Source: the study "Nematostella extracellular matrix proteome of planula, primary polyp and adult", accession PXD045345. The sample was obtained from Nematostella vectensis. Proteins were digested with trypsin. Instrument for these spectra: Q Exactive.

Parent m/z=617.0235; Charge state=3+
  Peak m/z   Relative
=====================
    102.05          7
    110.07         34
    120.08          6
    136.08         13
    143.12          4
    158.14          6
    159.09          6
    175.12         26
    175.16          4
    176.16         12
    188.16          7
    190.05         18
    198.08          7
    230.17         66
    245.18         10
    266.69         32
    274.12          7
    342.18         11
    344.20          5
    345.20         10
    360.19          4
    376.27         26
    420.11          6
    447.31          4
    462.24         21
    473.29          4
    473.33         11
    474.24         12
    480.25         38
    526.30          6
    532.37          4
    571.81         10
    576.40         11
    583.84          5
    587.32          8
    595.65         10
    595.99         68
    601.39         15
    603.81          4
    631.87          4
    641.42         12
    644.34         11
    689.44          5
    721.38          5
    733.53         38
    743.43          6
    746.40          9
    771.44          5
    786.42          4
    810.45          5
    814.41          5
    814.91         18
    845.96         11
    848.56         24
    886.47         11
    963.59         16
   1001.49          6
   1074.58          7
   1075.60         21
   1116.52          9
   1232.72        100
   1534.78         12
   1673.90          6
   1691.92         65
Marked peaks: {"y1": 376.27, "y2": 733.53, "y3": 848.56, "y4": 963.59, "y7++": 631.87, "b1": 345.20, "b2": 474.24, "b3": 587.32, "b5": 771.44, "b6": 886.47, "b7": 1001.49, "b8": 1116.52, "y4-H2O++": 473.29, "immonium E": 102.05, "cleaved tag": 230.17}
Putative peptide: [TMT6plex]-DEIALDDDK[TMT6plex]K[TMT6plex] [99%]
Theoretical neutral mass: 1848.0449 Da
Share of listed intensity explained: 25%
Backbone bonds with an ion: 8 of 9
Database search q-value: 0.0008
Source protein: Dynamin N-terminal domain-containing protein (NEMVEDRAFT_v1g196900, A7RGQ2)
Position in protein: 164-173